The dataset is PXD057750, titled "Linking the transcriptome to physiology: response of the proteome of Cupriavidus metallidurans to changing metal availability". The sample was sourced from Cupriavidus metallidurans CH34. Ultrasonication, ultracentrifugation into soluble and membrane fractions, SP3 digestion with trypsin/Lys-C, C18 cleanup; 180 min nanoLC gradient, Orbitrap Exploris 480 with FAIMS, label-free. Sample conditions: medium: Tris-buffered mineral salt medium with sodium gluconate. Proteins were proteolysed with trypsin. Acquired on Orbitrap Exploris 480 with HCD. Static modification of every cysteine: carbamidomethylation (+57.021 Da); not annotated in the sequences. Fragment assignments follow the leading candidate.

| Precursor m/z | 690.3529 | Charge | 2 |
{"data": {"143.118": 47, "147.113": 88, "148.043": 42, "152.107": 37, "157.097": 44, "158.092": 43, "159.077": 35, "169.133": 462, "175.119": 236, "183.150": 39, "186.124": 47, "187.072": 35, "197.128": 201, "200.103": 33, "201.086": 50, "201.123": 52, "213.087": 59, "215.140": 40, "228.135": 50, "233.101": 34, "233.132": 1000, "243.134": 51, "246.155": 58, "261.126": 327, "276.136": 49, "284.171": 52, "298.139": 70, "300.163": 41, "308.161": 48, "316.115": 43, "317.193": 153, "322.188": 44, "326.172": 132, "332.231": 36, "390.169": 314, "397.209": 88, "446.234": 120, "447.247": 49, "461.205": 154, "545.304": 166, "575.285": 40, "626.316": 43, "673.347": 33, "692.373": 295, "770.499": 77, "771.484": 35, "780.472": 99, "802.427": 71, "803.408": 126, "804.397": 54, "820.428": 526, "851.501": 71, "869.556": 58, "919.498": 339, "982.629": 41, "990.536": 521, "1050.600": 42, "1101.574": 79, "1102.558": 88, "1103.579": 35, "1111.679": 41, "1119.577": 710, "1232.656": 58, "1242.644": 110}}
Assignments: y1 +R at 175.119; y2 +A at 246.155; y3 +A at 317.193; y4 +E at 446.234; y5 +V at 545.304; y6 +F at 692.373; y7 +Q at 820.428; y8 +V at 919.498; y9 +A at 990.536; y10 +E at 1119.577; y11 +I at 1232.656; b2 +M[Oxidation]I at 261.126; b3 +E at 390.169; b4 +A at 461.205; y1-NH3 at 158.092; y3-NH3 at 300.163; y7-H2O at 802.427; y7-NH3 at 803.408; y10-H2O at 1101.574; y10-NH3 at 1102.558; b2-CH4SO at 197.128; b3-CH4SO at 326.172; b4-CH4SO at 397.209; a2 at 233.132; int. EA at 201.086; int. IE-CO at 215.140; int. VQ at 228.135; int. IE at 243.134; int. QF at 276.136
Possible sequences:
1. M[Oxidation]IEAVQFVEAAR (confidence 99%)
PTMs: oxidation on M1
Molecular formula: C60H98N16O19S
Theoretical neutral mass: 1378.6915 Da
Precursor error: -0.2 ppm
Cleavages seen: 11 of 11
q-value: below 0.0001
Species: Cupriavidus metallidurans